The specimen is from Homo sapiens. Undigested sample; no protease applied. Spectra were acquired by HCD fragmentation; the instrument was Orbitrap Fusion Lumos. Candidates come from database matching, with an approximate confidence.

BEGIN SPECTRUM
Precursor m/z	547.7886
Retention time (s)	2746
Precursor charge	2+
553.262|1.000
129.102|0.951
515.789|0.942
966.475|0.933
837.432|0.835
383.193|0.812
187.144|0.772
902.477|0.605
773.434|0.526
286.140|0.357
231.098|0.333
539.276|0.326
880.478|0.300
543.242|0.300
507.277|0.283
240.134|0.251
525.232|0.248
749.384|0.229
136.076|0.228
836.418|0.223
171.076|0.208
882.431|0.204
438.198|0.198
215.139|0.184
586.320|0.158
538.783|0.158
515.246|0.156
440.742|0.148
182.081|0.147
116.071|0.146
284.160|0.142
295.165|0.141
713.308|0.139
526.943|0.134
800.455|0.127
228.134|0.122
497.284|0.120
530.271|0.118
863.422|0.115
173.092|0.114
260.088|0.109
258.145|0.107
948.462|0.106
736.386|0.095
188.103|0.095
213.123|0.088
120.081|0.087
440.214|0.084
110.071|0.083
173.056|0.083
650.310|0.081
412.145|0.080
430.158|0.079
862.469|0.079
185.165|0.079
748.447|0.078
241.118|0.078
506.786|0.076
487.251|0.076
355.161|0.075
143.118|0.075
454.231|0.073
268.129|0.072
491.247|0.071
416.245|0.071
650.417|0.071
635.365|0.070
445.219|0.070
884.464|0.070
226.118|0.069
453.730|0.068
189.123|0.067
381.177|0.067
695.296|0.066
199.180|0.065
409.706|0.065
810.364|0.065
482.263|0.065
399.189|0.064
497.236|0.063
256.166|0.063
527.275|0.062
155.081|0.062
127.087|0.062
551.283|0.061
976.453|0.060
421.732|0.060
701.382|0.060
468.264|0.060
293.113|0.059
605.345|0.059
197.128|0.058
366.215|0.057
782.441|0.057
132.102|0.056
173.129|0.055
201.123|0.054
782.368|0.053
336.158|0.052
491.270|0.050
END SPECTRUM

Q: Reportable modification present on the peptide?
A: Yes, this peptide has oxidation on M7.

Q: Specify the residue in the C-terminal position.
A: That is leucine or isoleucine (L/I).

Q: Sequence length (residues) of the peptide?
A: 9 residues in total.

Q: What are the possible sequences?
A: KETMRIM(+15.99)GL
Reliability: 0.98
Could also be: n/a

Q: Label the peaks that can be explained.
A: 132.10 -> y1+; 189.12 -> y2+; 240.13 -> b2-H2O+; 241.12 -> b2-NH3+; 258.15 -> b2+; 336.16 -> y3+; 445.22 -> b7-NH3++; 453.73 -> b7++; 454.23 -> b7++ M+1; 515.79 -> p-CH4SO++; 538.78 -> p-H2O++; 539.28 -> p-NH3++; 605.35 -> y5+; 736.39 -> y6+; 773.43 -> y7-CH4SO+; 837.43 -> y7+; 902.48 -> y8-CH4SO+; 948.46 -> y8-H2O+; 966.48 -> y8+

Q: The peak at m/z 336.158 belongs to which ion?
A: The ion observed at m/z 336.158 is y3+. It represents the last 3 residues (MGL), charge 1+.

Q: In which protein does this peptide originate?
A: Phospholipid-transporting ATPase ABCA1 (ABCA1, O95477), residues 668 to 676.

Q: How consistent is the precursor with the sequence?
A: Error +0.2 ppm vs. calculated m/z 547.7885.

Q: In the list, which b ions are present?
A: b2 and b7.